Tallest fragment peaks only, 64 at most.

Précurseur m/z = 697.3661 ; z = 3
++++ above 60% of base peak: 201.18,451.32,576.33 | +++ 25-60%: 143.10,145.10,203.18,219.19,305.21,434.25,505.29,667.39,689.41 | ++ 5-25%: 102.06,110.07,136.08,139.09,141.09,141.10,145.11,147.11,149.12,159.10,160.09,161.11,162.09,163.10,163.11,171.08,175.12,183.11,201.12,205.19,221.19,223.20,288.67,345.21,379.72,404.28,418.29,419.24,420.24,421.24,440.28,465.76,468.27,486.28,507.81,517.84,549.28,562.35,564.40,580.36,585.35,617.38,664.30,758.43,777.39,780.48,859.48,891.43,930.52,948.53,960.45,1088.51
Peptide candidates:
- [iTRAQ8plex]-EDDLNSFNATDLK[iTRAQ8plex]: confident
Modified residues: an iTRAQ 8-plex tag on the N-terminus and an iTRAQ 8-plex tag on K13; Molecular formula: C76[13C]14H144N22[15N]2O32; Calculated monoisotopic mass: 2089.0789 Da; Error: -1.2 ppm; Intensity explained: 22%; Backbone bonds with an ion: 8 of 12; Measured neutral mass: 2089.076 Da; Residues whose order the peaks leave open: S6-A9, T10-D11
What each peak is:
m/z 451.32: y1 +K[iTRAQ8plex]
m/z 564.40: y2 +L
m/z 780.48: y4 +TD
m/z 434.25: b1 +[iTRAQ8plex]-E
m/z 549.28: b2 +D
m/z 664.30: b3 +D
m/z 777.39: b4 +L
m/z 891.43: b5 +N
m/z 948.53: y6-NH3
m/z 960.45: b6-H2O
m/z 102.06: imm. E
m/z 305.21: tag ion

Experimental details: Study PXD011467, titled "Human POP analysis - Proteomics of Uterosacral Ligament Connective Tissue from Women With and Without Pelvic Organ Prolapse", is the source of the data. Species: Homo sapiens. Experimental condition: material: uterosacral ligament connective tissue. Peptides were generated by digestion with trypsin. The mass spectrometer was Q Exactive.